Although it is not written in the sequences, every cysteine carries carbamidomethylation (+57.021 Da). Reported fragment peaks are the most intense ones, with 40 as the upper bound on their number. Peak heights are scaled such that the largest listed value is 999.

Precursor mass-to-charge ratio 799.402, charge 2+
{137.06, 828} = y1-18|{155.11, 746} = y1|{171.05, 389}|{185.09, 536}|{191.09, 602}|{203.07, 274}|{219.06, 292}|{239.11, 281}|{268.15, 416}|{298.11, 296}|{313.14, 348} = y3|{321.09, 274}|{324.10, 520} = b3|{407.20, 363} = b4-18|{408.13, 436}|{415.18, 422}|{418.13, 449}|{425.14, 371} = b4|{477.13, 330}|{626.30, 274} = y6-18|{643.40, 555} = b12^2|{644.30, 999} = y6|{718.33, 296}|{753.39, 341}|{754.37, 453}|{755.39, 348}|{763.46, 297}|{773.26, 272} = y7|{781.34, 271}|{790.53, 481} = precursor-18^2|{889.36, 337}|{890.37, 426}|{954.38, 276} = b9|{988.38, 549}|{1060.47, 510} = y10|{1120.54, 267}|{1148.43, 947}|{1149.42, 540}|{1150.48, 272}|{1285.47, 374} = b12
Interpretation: ADHTLSSLEPAYSAK[+8.0142] (prob. 0.99)
Modified residues: a heavy SILAC label on K15
Taxon: Homo sapiens
Order taken from the database: A1-H3, S6-L8, P10-Y12, S13-A14

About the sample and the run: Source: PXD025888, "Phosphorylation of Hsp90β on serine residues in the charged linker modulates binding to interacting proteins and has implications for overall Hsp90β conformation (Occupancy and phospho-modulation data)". This sample is of Homo sapiens origin. MS/MS acquired on Orbitrap Fusion. Expect fragment mass errors of up to 0.5 m/z.